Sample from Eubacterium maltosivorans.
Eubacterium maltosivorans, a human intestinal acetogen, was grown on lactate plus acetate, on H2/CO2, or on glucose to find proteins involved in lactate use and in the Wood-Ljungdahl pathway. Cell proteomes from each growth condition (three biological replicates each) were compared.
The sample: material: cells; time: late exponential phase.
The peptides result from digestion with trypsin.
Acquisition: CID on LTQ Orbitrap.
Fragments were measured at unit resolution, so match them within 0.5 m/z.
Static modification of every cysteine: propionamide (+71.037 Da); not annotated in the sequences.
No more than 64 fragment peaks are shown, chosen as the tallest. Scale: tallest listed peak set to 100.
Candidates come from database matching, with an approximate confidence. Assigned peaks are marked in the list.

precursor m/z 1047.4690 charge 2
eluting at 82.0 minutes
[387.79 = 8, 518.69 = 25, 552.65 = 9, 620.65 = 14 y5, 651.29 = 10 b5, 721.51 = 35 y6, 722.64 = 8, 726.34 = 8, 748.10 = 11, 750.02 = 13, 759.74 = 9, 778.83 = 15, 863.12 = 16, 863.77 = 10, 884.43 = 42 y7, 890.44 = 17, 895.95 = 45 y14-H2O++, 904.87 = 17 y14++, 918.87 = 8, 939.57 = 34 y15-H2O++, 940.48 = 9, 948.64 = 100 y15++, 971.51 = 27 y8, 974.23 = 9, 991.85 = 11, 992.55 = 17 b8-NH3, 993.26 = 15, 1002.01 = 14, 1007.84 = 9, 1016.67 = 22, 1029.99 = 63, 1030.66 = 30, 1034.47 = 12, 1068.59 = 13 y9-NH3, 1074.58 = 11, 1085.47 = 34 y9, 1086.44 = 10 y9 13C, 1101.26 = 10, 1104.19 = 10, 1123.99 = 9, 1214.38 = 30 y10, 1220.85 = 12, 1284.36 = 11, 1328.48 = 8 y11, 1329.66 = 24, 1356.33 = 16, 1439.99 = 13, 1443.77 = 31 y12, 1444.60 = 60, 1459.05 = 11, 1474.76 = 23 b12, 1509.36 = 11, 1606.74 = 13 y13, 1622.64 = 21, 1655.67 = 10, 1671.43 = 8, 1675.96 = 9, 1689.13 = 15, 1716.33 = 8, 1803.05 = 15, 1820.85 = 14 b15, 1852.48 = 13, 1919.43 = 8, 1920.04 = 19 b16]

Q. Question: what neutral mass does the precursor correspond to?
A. With 1.00728 as the proton mass, (m/z − 1.00728) × 2 = 2092.923 Da.

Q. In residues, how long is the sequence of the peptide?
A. The peptide is 17 residues long.

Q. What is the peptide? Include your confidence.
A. VVSW(ox)YDNENSYTSQMVR
Reliability: firm, 99%
Next best: n/a

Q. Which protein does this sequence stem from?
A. Glyceraldehyde-3-phosphate dehydrogenase (gap, A0A4P9CD46), residues 312 to 328.

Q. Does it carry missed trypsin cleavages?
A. Missed sites: 0.

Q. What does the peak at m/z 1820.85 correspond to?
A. The ion at m/z 1820.85 is b15, corresponding to the first 15 residues (VVSWYDNENSYTSQM), charge 1+.